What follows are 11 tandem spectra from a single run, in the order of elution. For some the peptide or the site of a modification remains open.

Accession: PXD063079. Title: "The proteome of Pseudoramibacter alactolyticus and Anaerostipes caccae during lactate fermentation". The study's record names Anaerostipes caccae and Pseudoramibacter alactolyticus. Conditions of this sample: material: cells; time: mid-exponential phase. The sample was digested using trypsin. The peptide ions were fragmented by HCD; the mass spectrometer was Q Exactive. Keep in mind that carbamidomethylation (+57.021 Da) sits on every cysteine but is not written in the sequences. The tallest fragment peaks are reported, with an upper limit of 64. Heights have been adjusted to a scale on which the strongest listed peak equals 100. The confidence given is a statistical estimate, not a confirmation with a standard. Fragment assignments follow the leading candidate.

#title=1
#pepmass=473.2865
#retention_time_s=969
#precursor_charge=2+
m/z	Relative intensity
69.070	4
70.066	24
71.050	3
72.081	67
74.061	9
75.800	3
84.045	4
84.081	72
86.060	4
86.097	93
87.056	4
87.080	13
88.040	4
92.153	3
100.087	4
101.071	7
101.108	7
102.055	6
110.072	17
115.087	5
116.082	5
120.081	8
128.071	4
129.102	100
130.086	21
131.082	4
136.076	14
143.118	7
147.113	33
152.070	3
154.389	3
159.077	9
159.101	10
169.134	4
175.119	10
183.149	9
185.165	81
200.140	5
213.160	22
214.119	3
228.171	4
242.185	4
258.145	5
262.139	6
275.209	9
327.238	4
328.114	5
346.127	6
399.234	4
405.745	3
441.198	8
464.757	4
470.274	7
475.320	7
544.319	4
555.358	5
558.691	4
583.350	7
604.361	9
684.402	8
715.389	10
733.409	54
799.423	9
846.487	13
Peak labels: y1 at 147.113; y2 at 275.209; y4 at 475.320; y5 at 604.361; y6 at 733.409; y7 at 846.487; b2 at 213.160; y1-H2O at 129.102; y1-NH3 at 130.086; y6-H2O at 715.389; a2 at 185.165; LK internal at 242.185; EES-H2O internal at 328.114; EES internal at 346.127; V immonium at 72.081; E-H2O immonium at 84.045; K-NH3 immonium at 84.081; L/I immonium at 86.097; K immonium at 101.108; E immonium at 102.055
Best match: VIEESLKK
ID confidence: probable, 95%
Chemical formula: C42H76N10O14
Order taken from the database: S5-L6

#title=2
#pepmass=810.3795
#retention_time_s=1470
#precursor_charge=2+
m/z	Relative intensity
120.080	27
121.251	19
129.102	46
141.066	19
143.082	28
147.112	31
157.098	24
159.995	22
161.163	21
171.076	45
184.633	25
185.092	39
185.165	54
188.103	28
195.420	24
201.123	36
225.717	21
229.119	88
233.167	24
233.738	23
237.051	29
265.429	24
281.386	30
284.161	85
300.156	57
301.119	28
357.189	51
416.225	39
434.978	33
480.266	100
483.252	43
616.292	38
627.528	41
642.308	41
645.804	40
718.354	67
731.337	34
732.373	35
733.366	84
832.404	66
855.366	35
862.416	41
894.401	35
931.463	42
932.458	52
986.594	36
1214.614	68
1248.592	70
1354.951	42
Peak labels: y1 at 147.112; y6 at 718.354; y7 at 832.404; y8 at 931.463; b2 at 229.119; b3 at 300.156; y1-H2O at 129.102; y11-H2O++ at 616.292; a2 at 201.123
Best match: DLAACASVNPNTMQK
ID confidence: probable, 90%
Chemical formula: C65H110N20O24S2
Order taken from the database: D1-L2, A4-S7, P10-Q14

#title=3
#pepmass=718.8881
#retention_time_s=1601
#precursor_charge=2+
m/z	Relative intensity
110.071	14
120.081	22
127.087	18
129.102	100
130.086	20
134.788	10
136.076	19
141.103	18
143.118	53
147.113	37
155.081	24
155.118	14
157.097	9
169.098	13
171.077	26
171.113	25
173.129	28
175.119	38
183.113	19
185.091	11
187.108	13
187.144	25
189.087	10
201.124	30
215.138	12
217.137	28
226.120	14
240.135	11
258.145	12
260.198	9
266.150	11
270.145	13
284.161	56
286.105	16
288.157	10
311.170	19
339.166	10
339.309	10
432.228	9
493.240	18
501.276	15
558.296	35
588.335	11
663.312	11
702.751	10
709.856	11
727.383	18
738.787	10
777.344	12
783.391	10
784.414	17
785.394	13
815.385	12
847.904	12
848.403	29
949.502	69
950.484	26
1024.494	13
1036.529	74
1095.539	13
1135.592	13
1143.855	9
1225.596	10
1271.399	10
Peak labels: y1 at 147.113; y2 at 260.198; y5 at 588.335; y8 at 949.502; y9 at 1036.529; y10 at 1135.592; b2 at 201.124; y1-H2O at 129.102; y1-NH3 at 130.086; b2-H2O at 183.113; b3-H2O at 284.161; a2 at 173.129; STV-H2O internal at 270.145; STV internal at 288.157; Y immonium at 136.076
Best match: ISTVSPTYAQEIK
ID confidence: secure, 98%
Chemical formula: C64H105N15O22
Order taken from the database: I1-S2, P6-Y8, A9-E11

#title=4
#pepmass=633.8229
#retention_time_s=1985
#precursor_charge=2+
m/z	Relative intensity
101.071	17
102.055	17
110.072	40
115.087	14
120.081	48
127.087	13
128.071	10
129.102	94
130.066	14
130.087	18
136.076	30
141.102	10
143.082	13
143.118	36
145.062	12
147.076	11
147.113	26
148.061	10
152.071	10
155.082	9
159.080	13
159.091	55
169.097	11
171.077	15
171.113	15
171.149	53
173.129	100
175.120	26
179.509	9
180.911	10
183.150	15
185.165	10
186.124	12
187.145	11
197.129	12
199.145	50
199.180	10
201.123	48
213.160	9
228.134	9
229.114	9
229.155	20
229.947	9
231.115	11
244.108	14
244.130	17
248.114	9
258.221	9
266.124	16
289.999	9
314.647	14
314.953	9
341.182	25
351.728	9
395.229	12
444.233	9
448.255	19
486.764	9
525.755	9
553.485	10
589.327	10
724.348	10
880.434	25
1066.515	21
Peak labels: y1 at 148.061; y6 at 724.348; y8 at 880.434; y9 at 1066.515; b2 at 201.123; b9-H2O++ at 486.764; a2 at 173.129; VGYK internal at 448.255; E immonium at 102.055; Y immonium at 136.076; W immonium at 159.091
Best match: TVWGVGYKVEE
ID confidence: uncertain, 50%

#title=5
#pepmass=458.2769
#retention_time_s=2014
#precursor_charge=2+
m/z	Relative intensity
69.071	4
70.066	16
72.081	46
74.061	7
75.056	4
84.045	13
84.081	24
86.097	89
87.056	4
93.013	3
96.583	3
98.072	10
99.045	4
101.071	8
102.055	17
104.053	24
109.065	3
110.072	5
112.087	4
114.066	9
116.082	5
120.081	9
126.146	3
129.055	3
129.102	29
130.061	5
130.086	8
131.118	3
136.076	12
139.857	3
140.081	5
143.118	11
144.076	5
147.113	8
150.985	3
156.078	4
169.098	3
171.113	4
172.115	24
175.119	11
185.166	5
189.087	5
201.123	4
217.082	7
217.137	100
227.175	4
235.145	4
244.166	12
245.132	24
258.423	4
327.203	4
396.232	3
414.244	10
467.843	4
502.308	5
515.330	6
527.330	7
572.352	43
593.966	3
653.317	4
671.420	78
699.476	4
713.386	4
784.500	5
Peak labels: y1 at 175.119; y5 at 515.330; y6 at 572.352; y7 at 671.420; y8 at 784.500; b2 at 245.132; a2 at 217.137; GL-CO internal at 143.118; GL internal at 171.113; LL internal at 227.175; IVGG internal at 327.203; V immonium at 72.081; L/I immonium at 86.097; M immonium at 104.053; R-NH3 immonium at 112.087
Best match: MIVGGGLLR
ID confidence: favoured, 80%

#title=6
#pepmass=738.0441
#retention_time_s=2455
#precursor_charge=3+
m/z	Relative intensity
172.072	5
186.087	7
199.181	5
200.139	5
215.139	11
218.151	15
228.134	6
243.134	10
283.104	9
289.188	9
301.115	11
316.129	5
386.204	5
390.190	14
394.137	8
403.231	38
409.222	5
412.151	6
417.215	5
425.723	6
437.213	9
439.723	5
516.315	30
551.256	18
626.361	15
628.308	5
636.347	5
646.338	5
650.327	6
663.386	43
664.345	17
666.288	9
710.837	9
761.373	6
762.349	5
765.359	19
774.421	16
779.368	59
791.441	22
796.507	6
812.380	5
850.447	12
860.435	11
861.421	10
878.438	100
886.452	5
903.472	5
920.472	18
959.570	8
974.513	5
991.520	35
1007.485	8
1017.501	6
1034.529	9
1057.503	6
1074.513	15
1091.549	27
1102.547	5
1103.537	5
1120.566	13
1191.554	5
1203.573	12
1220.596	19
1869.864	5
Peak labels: no ion series assigned
Best match: unassigned

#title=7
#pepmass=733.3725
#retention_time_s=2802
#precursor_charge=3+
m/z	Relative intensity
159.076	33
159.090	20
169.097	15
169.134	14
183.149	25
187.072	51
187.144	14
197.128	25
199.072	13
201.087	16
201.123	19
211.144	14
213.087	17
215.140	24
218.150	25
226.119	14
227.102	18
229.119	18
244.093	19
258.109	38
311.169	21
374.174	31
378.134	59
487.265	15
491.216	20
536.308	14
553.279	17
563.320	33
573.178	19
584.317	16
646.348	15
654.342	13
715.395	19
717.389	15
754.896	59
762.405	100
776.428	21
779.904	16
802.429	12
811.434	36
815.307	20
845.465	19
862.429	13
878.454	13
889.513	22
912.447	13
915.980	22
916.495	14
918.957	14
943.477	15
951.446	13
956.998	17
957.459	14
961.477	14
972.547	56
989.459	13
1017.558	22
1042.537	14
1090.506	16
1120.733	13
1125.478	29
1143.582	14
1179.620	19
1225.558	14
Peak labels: no ion series assigned
Best match: unidentified

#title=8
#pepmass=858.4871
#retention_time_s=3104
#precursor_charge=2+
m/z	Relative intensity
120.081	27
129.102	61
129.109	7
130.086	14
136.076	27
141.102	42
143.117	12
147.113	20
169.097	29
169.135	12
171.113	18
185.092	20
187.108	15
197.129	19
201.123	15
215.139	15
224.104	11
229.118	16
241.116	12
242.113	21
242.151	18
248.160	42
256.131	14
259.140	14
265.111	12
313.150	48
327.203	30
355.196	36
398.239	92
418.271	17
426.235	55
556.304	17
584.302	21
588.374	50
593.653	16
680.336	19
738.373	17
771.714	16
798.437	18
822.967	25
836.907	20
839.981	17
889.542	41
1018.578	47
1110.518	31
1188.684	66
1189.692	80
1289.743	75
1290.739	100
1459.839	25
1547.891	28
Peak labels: no ion series assigned
Best match: no confident match

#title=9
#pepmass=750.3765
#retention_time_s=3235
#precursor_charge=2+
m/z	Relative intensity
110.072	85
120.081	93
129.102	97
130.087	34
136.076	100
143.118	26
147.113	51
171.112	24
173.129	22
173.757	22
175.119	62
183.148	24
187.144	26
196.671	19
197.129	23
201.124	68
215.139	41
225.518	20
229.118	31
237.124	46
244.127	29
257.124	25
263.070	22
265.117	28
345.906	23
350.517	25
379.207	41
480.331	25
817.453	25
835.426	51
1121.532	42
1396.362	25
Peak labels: no ion series assigned
Best match: unidentified

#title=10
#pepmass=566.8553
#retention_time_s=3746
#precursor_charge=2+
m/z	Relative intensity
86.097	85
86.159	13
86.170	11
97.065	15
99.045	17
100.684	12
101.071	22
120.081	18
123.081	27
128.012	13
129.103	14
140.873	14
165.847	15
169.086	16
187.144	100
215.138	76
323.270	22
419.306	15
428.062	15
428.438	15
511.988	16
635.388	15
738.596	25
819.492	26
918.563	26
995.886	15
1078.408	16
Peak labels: y7 at 819.492; y8 at 918.563; b2 at 215.138; y1-H2O at 129.103; a2 at 187.144; L/I immonium at 86.097; F immonium at 120.081
Best match: TLVILDIFAK
ID confidence: uncertain, 50%

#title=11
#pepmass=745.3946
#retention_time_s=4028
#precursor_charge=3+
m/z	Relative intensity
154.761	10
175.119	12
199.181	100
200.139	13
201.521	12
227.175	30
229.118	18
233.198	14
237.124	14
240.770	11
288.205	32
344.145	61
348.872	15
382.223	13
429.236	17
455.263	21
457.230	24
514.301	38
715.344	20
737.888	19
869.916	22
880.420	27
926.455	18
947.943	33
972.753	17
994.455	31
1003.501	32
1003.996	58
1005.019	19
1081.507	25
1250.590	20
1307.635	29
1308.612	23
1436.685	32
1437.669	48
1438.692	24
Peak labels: no ion series assigned
Best match: no peptide assigned